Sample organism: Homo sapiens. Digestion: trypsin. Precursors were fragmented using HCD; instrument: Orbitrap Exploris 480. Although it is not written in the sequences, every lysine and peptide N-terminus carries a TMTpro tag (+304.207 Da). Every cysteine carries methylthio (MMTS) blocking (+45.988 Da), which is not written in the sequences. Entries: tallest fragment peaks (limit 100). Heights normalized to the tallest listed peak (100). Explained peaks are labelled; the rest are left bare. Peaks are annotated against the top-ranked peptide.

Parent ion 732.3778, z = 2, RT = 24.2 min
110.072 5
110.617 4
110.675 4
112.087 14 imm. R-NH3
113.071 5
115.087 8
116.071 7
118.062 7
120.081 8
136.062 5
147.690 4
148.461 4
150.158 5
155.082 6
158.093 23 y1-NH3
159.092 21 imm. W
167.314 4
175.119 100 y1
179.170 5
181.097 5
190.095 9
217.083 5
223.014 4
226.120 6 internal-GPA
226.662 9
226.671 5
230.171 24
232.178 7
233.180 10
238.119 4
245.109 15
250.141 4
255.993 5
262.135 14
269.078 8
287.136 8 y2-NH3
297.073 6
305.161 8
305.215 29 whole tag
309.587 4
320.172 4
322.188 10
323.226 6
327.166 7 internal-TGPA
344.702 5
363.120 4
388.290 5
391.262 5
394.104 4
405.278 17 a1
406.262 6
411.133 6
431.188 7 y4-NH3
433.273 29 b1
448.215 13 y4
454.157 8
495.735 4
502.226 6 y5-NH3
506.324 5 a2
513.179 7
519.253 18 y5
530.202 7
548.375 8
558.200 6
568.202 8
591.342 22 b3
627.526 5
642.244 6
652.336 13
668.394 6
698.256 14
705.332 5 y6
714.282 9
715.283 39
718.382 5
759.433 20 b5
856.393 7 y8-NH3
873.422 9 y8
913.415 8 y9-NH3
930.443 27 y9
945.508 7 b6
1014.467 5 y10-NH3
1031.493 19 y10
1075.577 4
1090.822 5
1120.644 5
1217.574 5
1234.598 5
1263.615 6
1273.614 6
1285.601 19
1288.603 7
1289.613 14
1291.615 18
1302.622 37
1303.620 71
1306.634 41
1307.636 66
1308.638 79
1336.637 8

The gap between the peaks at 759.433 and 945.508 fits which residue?
Measured gap 186.075 versus residue mass 186.079: a match to tryptophan (W).

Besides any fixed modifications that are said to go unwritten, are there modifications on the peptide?
No reportable modification.

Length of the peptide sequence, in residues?
11 residues in total.

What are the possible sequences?
QTGPAWAGSER - 0.99

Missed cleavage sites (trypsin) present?
No site was missed.

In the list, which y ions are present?
y1, y4, y5, y6, y8, y9 and y10.

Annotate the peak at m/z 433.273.
The peak at m/z 433.273 is b1: the first residue (Q), charge 1+.